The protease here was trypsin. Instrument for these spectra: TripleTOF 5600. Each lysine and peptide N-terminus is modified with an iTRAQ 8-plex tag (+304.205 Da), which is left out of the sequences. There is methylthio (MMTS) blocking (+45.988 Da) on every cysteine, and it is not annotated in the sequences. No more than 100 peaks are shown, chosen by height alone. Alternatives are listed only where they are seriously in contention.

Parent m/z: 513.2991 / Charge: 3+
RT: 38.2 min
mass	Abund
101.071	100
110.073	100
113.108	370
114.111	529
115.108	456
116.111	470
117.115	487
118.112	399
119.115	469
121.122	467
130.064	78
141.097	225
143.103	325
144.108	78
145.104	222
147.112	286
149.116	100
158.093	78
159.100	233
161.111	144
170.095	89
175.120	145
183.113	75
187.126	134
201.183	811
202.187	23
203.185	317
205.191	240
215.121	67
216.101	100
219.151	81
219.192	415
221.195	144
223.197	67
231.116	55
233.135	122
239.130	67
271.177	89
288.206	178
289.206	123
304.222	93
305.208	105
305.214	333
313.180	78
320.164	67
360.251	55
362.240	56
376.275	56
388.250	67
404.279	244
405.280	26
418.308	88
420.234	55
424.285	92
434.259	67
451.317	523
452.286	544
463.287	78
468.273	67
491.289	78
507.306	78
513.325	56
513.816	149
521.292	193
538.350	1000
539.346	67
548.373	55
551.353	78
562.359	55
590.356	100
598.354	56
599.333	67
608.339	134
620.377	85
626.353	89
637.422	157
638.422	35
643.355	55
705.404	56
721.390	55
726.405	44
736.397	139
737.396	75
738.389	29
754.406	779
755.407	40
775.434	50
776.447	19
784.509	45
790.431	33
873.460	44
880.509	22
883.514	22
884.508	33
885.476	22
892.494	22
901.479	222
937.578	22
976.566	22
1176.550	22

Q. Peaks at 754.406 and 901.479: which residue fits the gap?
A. The interval measures 147.073 and matches phenylalanine (F), residue mass 147.068.

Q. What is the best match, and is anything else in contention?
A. FSSQFVSK 99%

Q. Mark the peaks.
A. 101.071 imm Q; 113.108 tag reporter; 114.111 tag reporter; 115.108 tag reporter; 116.111 tag reporter; 117.115 tag reporter; 118.112 tag reporter; 119.115 tag reporter; 121.122 tag reporter; 305.214 tag ion; 424.285 a1; 451.317 y1; 452.286 b1; 491.289 y6-H2O(2+); 507.306 prec-H2O(3+); 521.292 b2-H2O; 538.350 y2; 598.354 a3; 608.339 b3-H2O; 626.353 b3; 637.422 y3; 638.422 y3 iso1; 736.397 b4-H2O; 737.396 b4-H2O iso1; 754.406 b4; 755.407 b4 iso1; 901.479 b5

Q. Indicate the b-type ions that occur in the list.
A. b1, b3, b4 and b5.